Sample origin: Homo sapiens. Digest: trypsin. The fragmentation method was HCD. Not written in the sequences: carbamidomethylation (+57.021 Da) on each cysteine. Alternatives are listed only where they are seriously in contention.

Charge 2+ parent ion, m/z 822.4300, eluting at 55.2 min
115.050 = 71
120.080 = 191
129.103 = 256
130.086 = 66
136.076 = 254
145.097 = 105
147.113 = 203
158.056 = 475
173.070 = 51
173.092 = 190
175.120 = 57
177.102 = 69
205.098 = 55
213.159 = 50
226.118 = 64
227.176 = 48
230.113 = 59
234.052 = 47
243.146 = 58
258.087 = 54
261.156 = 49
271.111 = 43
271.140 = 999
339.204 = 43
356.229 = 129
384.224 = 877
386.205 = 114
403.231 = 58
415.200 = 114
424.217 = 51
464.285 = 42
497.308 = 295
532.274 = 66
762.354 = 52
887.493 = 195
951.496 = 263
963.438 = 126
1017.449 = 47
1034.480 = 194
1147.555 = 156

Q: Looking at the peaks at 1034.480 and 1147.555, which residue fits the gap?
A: Gap 113.075: leucine or isoleucine (L/I), residue mass 113.084.

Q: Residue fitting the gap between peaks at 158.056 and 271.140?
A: Gap 113.084: leucine or isoleucine (L/I), residue mass 113.084.

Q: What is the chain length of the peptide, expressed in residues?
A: The peptide is 14 residues long.

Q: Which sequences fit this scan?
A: [Carbamyl]-NLLLLANSTEEQQK
Assignment confidence: 99%

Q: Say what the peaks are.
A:
  129.103 y1-H2O
  130.086 y1-NH3
  147.113 y1
  158.056 b1
  227.176 internal LL
  243.146 a2
  271.140 b2
  356.229 a3
  384.224 b3
  386.205 y3-NH3
  403.231 y3
  497.308 b4
  532.274 y4
  963.438 y8
  1017.449 y9-NH3
  1034.480 y9
  1147.555 y10

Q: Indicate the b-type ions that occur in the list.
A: b1, b2, b3 and b4.

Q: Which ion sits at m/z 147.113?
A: The ion at m/z 147.113 is y1, corresponding to the last residue (K), charge 1+.